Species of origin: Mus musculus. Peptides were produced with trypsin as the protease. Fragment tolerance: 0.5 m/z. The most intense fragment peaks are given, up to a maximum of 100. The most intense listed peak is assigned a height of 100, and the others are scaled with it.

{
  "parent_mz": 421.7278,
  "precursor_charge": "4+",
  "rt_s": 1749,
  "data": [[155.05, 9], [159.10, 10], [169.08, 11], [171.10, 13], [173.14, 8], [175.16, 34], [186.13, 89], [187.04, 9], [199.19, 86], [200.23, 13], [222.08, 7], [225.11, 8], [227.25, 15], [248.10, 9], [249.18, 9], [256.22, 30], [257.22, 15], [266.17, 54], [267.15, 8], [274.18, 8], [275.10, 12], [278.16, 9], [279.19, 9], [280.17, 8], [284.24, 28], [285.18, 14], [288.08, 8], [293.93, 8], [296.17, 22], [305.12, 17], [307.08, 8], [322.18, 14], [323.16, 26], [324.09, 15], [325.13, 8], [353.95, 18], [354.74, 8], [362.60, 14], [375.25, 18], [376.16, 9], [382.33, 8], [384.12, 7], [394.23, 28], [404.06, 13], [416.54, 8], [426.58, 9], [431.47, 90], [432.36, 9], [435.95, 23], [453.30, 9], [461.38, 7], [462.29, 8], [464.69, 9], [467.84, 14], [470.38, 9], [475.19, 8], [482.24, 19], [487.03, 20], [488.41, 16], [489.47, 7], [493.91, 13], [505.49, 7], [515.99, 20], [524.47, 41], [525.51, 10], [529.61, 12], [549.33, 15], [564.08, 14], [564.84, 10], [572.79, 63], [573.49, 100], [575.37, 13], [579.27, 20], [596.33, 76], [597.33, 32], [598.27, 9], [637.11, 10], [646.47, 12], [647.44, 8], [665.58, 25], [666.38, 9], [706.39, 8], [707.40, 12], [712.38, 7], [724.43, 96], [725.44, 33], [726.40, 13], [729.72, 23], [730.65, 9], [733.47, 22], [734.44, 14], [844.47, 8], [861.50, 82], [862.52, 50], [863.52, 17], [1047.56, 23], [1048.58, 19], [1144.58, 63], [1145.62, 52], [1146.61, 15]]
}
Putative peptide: IIGAGKPWHKNC[Carbamidomethyl]FR
Certainty: secure
Elemental formula: C77H118N24O17S | Calculated mass: 1682.8827 Da | Mass error: -0.4 ppm | Intensity explained: 49% | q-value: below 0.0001 | Order taken from the database: none
Assignments: Imm-W 159.10; y1 175.16; a2 199.19; b2 227.25; a3 256.22; b3 284.24; y2 322.18; y6++ 431.47; y3 482.24; y7++ 524.47; y8++ 572.79; y4-NH3 579.27; y4 596.33; y4 isotope 597.33; y9++ 637.11; y10++ 665.58; y5-H2O 706.39; y5-NH3 707.40; y5 724.43; y5 isotope 725.44; y6-NH3 844.47; y6 861.50; y6 isotope 862.52; y7 1047.56; y7 isotope 1048.58; y8 1144.58; y8 isotope 1145.62